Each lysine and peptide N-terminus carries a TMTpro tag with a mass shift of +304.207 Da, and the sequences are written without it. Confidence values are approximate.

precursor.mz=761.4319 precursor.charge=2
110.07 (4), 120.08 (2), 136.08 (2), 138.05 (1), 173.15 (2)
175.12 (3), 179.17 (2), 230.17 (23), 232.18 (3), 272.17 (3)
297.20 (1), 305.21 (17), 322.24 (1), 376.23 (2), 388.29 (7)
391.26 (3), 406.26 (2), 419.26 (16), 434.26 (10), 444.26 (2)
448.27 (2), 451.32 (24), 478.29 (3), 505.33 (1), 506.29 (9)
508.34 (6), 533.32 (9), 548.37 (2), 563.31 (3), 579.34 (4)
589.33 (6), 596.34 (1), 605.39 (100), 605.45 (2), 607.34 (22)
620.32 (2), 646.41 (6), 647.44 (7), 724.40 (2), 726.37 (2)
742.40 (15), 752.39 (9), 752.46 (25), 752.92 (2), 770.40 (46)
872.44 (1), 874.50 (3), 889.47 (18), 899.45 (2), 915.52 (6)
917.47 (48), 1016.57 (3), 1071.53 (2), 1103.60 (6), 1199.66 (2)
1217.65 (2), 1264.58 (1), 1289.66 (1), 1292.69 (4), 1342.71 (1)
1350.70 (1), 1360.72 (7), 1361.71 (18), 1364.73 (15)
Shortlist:
#1 NSTYFPGK [0.99]
Formula: C58[13C]14H110N12[15N]4O19 | Calculated monoisotopic mass: 1520.8484 Da | Explained intensity: 71% | Cleavages seen: 7 of 7 | Measured neutral mass: 1520.849 Da
Labelled peaks:
120.08	Imm-F
136.08	Imm-Y
305.21	cleaved tag
391.26	a1
419.26	b1
451.32	y1
478.29	a2
506.29	b2
508.34	y2
579.34	a3
589.33	b3-H2O
605.39	y3
607.34	b3
742.40	a4
752.39	b4-H2O
752.46	y4
752.92	prec-NH3++
770.40	b4
889.47	a5
899.45	b5-H2O
915.52	y5
917.47	b5
1016.57	y6
1103.60	y7

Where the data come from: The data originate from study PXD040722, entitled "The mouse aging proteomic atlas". The sample derives from Mus musculus. Conditions of this sample: strain: C57BL/6J; genotype: wild type; mixed in run: ages 6, 15, 24 and 30 months. The proteins had been digested by trypsin. The mass spectrometer was Orbitrap Fusion Lumos.